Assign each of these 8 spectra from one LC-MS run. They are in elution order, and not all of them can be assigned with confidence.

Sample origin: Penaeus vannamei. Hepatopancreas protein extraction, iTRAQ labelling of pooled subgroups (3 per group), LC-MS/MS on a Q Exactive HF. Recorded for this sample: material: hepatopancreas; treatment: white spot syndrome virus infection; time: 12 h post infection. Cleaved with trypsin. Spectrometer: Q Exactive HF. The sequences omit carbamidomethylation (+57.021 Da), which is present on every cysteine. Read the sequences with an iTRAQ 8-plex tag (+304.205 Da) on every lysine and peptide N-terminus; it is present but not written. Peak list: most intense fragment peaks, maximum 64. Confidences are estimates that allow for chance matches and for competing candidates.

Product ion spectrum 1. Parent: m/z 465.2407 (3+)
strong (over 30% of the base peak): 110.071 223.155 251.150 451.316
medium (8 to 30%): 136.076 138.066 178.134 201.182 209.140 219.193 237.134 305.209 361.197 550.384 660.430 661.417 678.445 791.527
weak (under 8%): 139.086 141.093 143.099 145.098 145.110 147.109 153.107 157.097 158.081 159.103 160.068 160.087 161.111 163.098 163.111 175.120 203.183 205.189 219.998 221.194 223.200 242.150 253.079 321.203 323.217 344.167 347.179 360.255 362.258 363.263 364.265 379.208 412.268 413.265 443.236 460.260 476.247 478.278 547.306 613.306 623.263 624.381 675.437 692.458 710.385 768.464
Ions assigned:
imm(H)	110.07
imm(Y)	136.08
y1	175.12
y5	613.31
y4	476.25
b4	710.39
Assignment: AGNYAHTAER - low, 40%; alternatively QGGEEERER - very low, 15%; alternatively anything else - low, 45%

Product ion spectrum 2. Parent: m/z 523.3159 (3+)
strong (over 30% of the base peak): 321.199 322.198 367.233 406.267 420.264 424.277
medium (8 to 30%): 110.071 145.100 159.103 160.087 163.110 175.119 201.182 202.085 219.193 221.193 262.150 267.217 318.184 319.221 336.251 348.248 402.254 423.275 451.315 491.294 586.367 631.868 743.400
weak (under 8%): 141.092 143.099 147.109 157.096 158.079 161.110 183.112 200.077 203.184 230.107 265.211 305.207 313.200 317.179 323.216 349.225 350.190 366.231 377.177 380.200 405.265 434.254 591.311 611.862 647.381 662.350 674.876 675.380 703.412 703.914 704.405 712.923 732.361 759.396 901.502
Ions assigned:
y1	175.12
b3++	491.29
y5	586.37
b5++	611.86
b1	434.25
b6++	647.38
Assignment: EKDIQAVR at M+1 - low, 45%; alternatively anything else - low, 55%

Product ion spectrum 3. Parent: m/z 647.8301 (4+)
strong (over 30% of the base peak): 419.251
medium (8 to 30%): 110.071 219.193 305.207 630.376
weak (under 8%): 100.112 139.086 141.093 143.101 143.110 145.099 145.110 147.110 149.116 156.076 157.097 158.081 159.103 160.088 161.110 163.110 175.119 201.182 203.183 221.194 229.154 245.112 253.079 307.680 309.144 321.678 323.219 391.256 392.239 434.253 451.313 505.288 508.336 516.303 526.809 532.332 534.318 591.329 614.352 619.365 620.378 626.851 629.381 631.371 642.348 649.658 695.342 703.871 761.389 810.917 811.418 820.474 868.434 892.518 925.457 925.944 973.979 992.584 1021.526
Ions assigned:
imm(H)	110.07
b2	505.29
b1	434.25
y16++	925.46
y17++	973.98
b3	642.35
y12++	703.87
a3	614.35
y17+++	649.66
y14++ iso1	811.42
y15++	868.43
y9	1021.53
b3++	321.68
y14++	810.92
y13++	761.39
y2	245.11
y18+++	695.34
Assignment: EAHPNDVDQTRPEIPRPSPE - high, 99%
Modified residues: only the fixed ones; Precursor error: -0.8 ppm; Protein: Uncharacterized protein (C7M84_001777, A0A3R7PQK0); Specificity: one end was not made by the enzyme

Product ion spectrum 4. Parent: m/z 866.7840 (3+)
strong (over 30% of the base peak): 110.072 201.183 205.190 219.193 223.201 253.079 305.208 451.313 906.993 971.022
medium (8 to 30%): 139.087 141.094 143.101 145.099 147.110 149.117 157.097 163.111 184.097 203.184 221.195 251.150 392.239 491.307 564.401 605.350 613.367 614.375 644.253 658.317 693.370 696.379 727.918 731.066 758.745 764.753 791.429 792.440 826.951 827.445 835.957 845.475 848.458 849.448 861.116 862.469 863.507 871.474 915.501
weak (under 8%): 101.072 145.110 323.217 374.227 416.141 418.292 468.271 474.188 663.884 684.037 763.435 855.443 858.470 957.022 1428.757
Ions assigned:
imm(H)	110.07
b16++	971.02
b15++	906.99
b14++	871.47
b12++	792.44
b13++	835.96
parent-NH3+++	861.12
b14-H2O++	862.47
b11++	727.92
b13-NH3++	827.45
b13-H2O++	826.95
b9++	613.37
y6	658.32
b10++	663.88
imm(Q)	101.07
Assignment: GTLRPLPGETQESAAQHLTNSS - medium, 75%; alternatively anything else - very low, 25%

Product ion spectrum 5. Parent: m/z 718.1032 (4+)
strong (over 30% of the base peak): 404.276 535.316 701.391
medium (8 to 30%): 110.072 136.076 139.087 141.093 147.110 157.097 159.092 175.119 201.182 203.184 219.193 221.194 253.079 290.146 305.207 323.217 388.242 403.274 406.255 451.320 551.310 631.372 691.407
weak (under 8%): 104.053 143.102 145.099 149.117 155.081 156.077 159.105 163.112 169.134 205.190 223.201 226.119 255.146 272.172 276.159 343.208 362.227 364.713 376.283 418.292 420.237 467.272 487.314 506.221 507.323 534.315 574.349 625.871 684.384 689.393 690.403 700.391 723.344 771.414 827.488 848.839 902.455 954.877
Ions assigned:
y1	175.12
imm(H)	110.07
b4	631.37
b1	406.26
imm(W)	159.09
y2	272.17
y7	684.38
y3	343.21
y8	771.41
b3	574.35
b6	827.49
imm(M)	104.05
y2-NH3	255.15
y9	902.46
Assignment: TPAGPVWDTQEHSEQMSGGNLAPR - fairly high, 90%
Modified residues: only the fixed ones; Precursor error: +2.4 ppm; Protein: Protein containing Polysaccharide lyase family 8, central (C7M84_023750, A0A423U2Y7); Specificity: one end was not made by the enzyme

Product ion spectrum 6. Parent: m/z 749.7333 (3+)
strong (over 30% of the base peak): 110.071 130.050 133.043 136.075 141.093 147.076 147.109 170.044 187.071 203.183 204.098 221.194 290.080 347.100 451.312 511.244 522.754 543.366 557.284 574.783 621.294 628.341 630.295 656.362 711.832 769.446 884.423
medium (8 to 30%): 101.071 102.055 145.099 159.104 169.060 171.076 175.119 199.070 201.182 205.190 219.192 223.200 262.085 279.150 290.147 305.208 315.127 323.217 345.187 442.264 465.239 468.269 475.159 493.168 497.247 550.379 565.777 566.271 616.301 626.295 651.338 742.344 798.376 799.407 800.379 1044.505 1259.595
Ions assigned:
imm(Y)	136.08
imm(H)	110.07
y1	451.31
b6++	511.24
b5	884.42
intact tag	305.21
b1	468.27
y2	550.38
b8-H2O++	626.30
b10++	742.34
Assignment: YTEGEHFTVDVDVK - low, 50%; alternatively anything else - low, 50%

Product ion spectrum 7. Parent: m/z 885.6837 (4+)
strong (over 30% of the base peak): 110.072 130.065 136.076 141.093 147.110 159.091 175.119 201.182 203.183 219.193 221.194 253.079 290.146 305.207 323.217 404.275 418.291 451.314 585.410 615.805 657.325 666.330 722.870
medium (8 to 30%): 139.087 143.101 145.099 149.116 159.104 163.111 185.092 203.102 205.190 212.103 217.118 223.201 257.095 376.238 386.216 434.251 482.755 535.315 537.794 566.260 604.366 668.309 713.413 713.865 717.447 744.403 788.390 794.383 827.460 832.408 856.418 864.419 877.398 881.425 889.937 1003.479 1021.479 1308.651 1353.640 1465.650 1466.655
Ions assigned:
imm(W)	159.09
y1	451.31
b8++	666.33
imm(H)	110.07
imm(Y)	136.08
b9++	722.87
b8-H2O++	657.33
b7++	615.81
b9-H2O++	713.87
b10++	788.39
y4	827.46
b11++	881.43
y3	713.41
y5++	482.76
y13++	889.94
y9	1308.65
y12++	832.41
Assignment: YDRDNYVTIMWN[Deamidated]NIQSGAEHNFDK - low, 45%; alternatively YDRDNYVTIMWNN[Deamidated]IQSGAEHNFDK - very low, 20%; alternatively YDRDNYVTIMWNNIQSGAEHNFDK at M+1 - very low, 20%; alternatively anything else - very low, 15%
Protein: Metalloendopeptidase (C7M84_021846, A0A423S926)

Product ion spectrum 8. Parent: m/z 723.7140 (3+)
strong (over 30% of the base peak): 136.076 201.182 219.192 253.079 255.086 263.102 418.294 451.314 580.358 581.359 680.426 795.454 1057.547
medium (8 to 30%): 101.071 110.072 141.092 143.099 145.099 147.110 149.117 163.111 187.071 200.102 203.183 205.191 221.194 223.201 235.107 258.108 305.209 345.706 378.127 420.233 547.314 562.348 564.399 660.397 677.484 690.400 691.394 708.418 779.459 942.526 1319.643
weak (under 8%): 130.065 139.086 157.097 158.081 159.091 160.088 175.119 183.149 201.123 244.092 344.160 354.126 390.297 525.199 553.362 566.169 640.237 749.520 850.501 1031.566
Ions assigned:
y1	451.31
b1	418.29
b2	581.36
b6	1057.55
y2	580.36
b4	795.45
int DF	263.10
b3	680.43
imm(Y)	136.08
y3-NH3	691.39
int DFD	378.13
int DF-CO	235.11
y4	779.46
y3	708.42
y3-H2O++	345.71
b8	1319.64
b5	942.53
y2-H2O	562.35
imm(Q)	101.07
int QE	258.11
int AQ	200.10
y3-H2O	690.40
int DA	187.07
a1	390.30
int DFDF	525.20
a2	553.36
Assignment: LYVDFDFDAAQEK - high, 99%
Modified residues: only the fixed ones; Precursor error: -2.3 ppm; Protein: Eukaryotic translation initiation factor 3 subunit E (C7M84_023789, A0A423U309); Specificity: one end was not made by the enzyme